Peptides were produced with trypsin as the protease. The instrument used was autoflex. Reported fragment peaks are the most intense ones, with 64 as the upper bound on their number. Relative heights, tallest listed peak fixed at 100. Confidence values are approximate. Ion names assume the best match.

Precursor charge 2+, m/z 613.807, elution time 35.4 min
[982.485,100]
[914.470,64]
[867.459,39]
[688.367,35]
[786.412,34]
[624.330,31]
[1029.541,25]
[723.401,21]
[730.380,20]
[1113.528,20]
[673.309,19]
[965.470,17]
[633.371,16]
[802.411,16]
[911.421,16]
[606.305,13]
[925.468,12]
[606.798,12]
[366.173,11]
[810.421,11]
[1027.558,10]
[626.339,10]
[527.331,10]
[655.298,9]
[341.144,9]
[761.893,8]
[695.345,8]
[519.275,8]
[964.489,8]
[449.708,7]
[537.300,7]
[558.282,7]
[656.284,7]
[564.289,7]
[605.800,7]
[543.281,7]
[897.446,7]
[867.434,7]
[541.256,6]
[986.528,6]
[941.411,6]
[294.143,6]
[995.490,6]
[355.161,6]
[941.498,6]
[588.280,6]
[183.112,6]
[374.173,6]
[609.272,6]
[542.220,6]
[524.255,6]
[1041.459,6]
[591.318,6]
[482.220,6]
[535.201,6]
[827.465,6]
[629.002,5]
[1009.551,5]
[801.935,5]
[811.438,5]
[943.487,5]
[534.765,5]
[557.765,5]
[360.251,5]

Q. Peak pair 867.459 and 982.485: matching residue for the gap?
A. The separation is 115.026, consistent with aspartate (D) at residue mass 115.027.

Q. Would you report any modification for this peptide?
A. No, none to report.

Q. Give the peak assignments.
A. 982.485 (y9+) | 867.459 (y8+) | 624.330 (y5+) | 723.401 (y6+) | 1113.528 (y10+) | 965.470 (y9-NH3+) | 810.421 (y7+) | 964.489 (y9-H2O+) | 537.300 (y4+)

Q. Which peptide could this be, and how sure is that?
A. LMDGSVSNIYK
Estimated confidence: high, 99%

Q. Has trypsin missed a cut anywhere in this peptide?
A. Count: 0.